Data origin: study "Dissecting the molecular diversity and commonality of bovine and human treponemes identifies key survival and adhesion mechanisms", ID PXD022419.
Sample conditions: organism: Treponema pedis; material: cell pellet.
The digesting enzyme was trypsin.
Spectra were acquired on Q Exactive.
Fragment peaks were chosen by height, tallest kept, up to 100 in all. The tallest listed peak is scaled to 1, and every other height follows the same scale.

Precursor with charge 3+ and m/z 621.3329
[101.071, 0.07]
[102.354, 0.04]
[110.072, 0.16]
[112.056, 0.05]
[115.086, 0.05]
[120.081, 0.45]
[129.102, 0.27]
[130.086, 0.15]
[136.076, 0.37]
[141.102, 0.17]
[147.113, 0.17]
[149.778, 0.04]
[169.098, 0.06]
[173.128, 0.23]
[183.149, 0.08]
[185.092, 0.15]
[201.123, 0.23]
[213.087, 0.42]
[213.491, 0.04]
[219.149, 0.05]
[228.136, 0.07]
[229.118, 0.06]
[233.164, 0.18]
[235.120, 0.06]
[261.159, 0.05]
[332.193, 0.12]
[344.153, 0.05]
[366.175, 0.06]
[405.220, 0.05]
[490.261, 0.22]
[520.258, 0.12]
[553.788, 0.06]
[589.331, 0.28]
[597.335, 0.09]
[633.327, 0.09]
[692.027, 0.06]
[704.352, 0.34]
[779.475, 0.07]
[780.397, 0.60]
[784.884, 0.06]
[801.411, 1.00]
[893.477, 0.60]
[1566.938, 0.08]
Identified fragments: {"147.113": "y1 +K", "332.193": "y3 +NA", "490.261": "y5 +GT", "589.331": "y6 +V", "704.352": "y7 +D", "801.411": "y8 +P", "261.159": "b2 +FI", "780.397": "b7", "893.477": "b8 +I", "129.102": "y1-H2O", "130.086": "y1-NH3", "201.123": "y2-NH3", "233.164": "a2", "141.102": "int PA-CO", "169.098": "int PA", "185.092": "int PD-CO", "213.087": "int PD", "229.118": "int ID", "235.120": "int PH", "344.153": "int GTNA", "366.175": "int HID", "110.072": "immonium H", "120.081": "immonium F"}
Peptide: FIGPHIDIPAPDVGTNAK (prob. 99%)
Mods: none; Monoisotopic mass: 1860.9734 Da; Mass error: +1.9 ppm; Share of listed intensity explained: 77%; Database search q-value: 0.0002; Protein: Glutamate dehydrogenase (gdhA, S6A4N9); Position in protein: 132-149